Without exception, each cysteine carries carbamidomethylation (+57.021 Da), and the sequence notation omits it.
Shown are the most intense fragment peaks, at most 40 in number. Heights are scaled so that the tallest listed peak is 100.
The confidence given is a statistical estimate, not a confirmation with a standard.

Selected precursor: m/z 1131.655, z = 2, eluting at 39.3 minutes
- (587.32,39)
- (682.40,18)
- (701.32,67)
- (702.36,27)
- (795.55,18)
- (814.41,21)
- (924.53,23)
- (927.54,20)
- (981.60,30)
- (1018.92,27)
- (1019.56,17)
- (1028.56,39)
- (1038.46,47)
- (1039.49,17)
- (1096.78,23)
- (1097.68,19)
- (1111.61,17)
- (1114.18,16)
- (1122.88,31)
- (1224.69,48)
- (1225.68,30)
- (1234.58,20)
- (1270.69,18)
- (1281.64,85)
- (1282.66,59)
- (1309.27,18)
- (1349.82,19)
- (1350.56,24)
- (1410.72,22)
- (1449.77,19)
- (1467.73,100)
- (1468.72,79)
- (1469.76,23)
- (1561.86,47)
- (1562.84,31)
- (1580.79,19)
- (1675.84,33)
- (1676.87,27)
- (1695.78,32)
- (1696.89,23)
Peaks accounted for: y14+ 1467.73, y12+ 1281.64, y14+ isotope 1468.72, y6+ 701.32, y12+ isotope 1282.66, y11+ 1224.69, b15+ 1561.86, b10+ 1038.46, y9+ 1028.56, y5+ 587.32, b16+ 1675.84, y16+ 1695.78, b15+ isotope 1562.84, p-H2O++ 1122.88, y11+ isotope 1225.68, b9+ 981.60, y6+ isotope 702.36, b16+ isotope 1676.87, y16+ isotope 1696.89, y13+ 1410.72, y7+ 814.41, y8+ 927.54, b12+ 1234.58, y14-H2O+ 1449.77, y15+ 1580.79, b7+ 795.55, b6+ 682.40, b10+ isotope 1039.49
First choice: QLIVIDIGEGPVTLINPEITK
Probability correct: 98%
Modified residues: none
Elemental formula: C103H176N24O32
Theoretical neutral mass: 2261.2882 Da
Intensity explained: 81%
Cleavages seen: 11 of 20
Protein's organism: Eubacterium limosum
Neutral mass: 2261.295 Da
Order not shown by the fragments: Q1-I5, P11-V12, P17-K21

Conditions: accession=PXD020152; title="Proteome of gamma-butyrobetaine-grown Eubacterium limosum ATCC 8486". The sample under study is from Eubacterium limosum. Recorded for this sample: strain: ATCC 8486; genome: CP019962.1; material: cells; treatment: gamma-butyrobetaine as growth substrate; dose: 50 mM; medium: defined anaerobic low salt medium. Proteins were subjected to digestion with trypsin. Spectra were acquired on Orbitrap Fusion. Fragments were measured at unit resolution, so match them within 0.5 m/z.